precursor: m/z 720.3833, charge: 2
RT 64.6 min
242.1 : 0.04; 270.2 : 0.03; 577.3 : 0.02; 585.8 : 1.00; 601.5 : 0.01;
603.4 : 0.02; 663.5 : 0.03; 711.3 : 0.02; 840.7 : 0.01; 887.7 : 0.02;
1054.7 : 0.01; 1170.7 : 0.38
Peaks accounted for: y5 (603.4) | y11 (1170.7) | y11²⁺ (585.8) | b2 (270.2) | a2 (242.1) | parent-H2O²⁺ (711.3)
Plausible peptides:
  [Carbamidomethyl]-LVPGEGNITVNNR [speculative]

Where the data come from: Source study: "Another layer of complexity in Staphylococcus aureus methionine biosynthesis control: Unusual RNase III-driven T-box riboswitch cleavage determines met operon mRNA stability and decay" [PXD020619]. This one is from Staphylococcus aureus subsp. aureus str. Newman. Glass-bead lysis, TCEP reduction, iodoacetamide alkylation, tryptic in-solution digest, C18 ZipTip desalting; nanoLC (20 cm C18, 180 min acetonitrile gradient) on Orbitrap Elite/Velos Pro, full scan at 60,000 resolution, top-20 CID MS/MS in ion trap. The enzyme used for digestion was trypsin. Peptides were fragmented with CID. Expect fragment mass errors of up to 0.5 m/z.